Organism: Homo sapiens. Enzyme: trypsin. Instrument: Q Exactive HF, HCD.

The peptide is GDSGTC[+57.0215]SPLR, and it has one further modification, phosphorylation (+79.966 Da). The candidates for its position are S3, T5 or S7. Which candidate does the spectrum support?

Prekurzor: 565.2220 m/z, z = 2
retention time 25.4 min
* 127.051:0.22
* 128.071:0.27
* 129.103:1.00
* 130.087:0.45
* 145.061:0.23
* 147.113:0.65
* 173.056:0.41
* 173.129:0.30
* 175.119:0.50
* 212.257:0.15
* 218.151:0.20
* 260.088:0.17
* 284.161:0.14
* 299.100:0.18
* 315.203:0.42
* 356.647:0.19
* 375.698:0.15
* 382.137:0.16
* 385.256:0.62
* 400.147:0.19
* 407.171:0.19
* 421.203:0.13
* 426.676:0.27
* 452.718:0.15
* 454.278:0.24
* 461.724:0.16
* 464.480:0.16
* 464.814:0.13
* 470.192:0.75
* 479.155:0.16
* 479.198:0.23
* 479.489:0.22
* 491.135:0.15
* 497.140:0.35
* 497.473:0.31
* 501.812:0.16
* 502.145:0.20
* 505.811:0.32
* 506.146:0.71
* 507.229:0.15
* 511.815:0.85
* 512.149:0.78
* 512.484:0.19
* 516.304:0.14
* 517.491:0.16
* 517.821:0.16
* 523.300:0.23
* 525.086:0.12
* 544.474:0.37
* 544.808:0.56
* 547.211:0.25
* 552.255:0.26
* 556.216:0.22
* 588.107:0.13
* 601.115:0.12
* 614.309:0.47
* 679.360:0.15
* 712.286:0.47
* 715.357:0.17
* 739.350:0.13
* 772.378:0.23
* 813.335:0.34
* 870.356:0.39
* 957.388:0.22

A fit to y5 2+ at 356.647, y4 at 552.255 and y5 at 712.286 is obtained with S7 and not with T5. A modification at S7 accounts for y5 at 712.286, y6 at 813.335 and y7 at 870.356, whereas one at S3 does not. The modification resides on S7; written in full, GDSGTC[+57.0215]S[+79.9663]PLR.

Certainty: 99%
What each peak is: 145.061: a2 | 173.056: b2 | 175.119: y1 | 260.088: b3 | 299.100: b4-H2O | 356.647: y5 2+ | 385.256: y3 | 400.147: b5-H2O | 407.171: y6 2+ | 426.676: y7-H2O 2+ | 454.278: y4-H3PO4 | 470.192: y8-H2O 2+ | 479.198: y8 2+ | 552.255: y4 | 556.216: precursor-H2O 2+ | 614.309: y5-H3PO4 | 712.286: y5 | 715.357: y6-H3PO4 | 772.378: y7-H3PO4 | 813.335: y6 | 870.356: y7 | 957.388: y8